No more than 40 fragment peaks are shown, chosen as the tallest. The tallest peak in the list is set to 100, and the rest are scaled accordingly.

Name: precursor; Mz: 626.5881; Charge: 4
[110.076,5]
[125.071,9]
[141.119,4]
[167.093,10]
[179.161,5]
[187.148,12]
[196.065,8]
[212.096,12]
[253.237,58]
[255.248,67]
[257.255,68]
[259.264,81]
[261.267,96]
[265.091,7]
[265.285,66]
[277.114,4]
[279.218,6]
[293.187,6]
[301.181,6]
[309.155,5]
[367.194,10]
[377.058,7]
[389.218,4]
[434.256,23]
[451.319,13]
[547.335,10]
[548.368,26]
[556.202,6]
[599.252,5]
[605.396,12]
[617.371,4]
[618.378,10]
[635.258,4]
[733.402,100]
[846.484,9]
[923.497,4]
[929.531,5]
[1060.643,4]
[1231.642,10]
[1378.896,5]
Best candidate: (+304.21)-ELADITLDPPPNC(+57.02)SAGPK(+304.21) (near certain)
Modified residues: a TMTpro tag on the N-terminus, carbamidomethylation on C13 and a TMTpro tag on K18
Theoretical neutral mass: 2502.3285 Da
Mass error: -2.1 ppm
Explained intensity: 28%
Cleavages seen: 10 of 17
Measured neutral mass: 2502.323 Da
Order not shown by the fragments: T6-P9, P10-N12, C13-A15
Assigned peaks: internal PPN 309.155, b1+ 434.256, y1+ 451.319, b2+ 547.335, y2+ 548.368, y3+ 605.396, b3+ 618.378, b4+ 733.402, b5+ 846.484, y6+ 923.497, b6-H2O+ 929.531, y9+ 1231.642

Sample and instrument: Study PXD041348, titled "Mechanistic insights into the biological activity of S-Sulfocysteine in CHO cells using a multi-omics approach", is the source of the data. Sampled organism(s): Cricetulus griseus. Sample conditions: run type: fraction series; strain: CHO-K1 GS; material: cells; extract: tryptic peptides, high pH reversed-phase fraction; fraction: fraction 2. Protease: trypsin. The mass spectrometer was timsTOF Pro.